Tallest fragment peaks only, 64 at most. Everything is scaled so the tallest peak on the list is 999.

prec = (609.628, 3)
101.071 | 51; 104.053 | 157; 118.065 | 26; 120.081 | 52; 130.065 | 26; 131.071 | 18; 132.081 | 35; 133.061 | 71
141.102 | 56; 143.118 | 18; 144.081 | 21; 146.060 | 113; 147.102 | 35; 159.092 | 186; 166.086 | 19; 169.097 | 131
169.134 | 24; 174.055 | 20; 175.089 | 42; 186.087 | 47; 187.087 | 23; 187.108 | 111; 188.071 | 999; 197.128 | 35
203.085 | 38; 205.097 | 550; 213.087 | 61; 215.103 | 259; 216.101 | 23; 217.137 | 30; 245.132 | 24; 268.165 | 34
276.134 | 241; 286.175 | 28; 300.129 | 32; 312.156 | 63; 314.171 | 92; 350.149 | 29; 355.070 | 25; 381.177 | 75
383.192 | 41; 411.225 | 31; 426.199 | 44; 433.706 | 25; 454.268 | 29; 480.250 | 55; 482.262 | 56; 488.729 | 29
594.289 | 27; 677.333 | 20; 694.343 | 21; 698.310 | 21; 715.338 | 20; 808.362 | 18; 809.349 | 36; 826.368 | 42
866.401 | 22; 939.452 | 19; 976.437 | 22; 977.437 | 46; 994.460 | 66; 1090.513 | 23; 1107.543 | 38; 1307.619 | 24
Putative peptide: VDVPAPDVNTNGQIMAW, near certain, 99%
Modifications: none
Chemical formula: C80H123N21O26S
Intensity explained: 46%
Measured neutral mass: 1825.862 Da
Order not fixed by the main ion series: V1-D2, P6-D7, V8-Q13, I14-M15
Peak identities: y1 at 205.097, y2 at 276.134, b2 at 215.103, b3 at 314.171, b4 at 411.225, b5 at 482.262, b7 at 694.343, b13 at 1307.619, y1-H2O at 187.087, a2 at 187.108, a3 at 286.175, a5 at 454.268, internal VPA at 268.165, internal NGQ at 300.129, internal DVP at 312.156, internal PAPD at 381.177, internal DVPA at 383.192, internal PDVN at 426.199, internal PAPDVN at 594.289, imm(Q) at 101.071, imm(M) at 104.053, imm(W) at 159.092

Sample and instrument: The digesting enzyme was trypsin. Recorded with HCD fragmentation (instrument: Q Exactive HF).